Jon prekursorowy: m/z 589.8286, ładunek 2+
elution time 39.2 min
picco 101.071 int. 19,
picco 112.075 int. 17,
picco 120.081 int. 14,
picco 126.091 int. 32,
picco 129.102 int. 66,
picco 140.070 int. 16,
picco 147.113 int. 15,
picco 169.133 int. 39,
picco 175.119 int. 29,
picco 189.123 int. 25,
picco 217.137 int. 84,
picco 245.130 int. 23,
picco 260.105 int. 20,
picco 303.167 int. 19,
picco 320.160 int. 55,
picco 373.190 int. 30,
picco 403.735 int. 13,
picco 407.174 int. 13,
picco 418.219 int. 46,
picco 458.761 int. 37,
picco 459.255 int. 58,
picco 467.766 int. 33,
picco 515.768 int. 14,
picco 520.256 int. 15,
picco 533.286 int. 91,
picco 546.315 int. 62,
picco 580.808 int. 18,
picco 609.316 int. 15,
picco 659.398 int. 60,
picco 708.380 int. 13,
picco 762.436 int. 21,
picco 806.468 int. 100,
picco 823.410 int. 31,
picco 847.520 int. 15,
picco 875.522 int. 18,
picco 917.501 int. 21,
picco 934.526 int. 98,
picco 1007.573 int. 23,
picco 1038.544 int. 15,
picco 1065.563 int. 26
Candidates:
#1 IMQFIKGWR - almost certain
Modified residues: none
Calculated mass: 1177.6430 Da
Error: -0.3 ppm
Precursor neutral mass: 1177.643 Da
Residues the ladder does not order: G7-W8
Interpreted peaks:
picco 101.071 int. 19 imm(Q),
picco 112.075 int. 17 unknown,
picco 120.081 int. 14 imm(F),
picco 126.091 int. 32 unknown,
picco 129.102 int. 66 unknown,
picco 140.070 int. 16 unknown,
picco 147.113 int. 15 unknown,
picco 169.133 int. 39 unknown,
picco 175.119 int. 29 y1,
picco 189.123 int. 25 unknown,
picco 217.137 int. 84 a2,
picco 245.130 int. 23 b2,
picco 260.105 int. 20 MQ internal,
picco 303.167 int. 19 unknown,
picco 320.160 int. 55 unknown,
picco 373.190 int. 30 b3,
picco 403.735 int. 13 y6++,
picco 407.174 int. 13 MQF internal,
picco 418.219 int. 46 y3,
picco 458.761 int. 37 unknown,
picco 459.255 int. 58 y7-NH3++,
picco 467.766 int. 33 y7++,
picco 515.768 int. 14 unknown,
picco 520.256 int. 15 b4,
picco 533.286 int. 91 y8++,
picco 546.315 int. 62 y4,
picco 580.808 int. 18 unknown,
picco 609.316 int. 15 unknown,
picco 659.398 int. 60 y5,
picco 708.380 int. 13 unknown,
picco 762.436 int. 21 unknown,
picco 806.468 int. 100 y6,
picco 823.410 int. 31 unknown,
picco 847.520 int. 15 unknown,
picco 875.522 int. 18 unknown,
picco 917.501 int. 21 y7-NH3,
picco 934.526 int. 98 y7,
picco 1007.573 int. 23 unknown,
picco 1038.544 int. 15 unknown,
picco 1065.563 int. 26 y8

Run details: Recorded for this sample: run type: standard. Ions fragmented via HCD. The peptides are synthetic standards.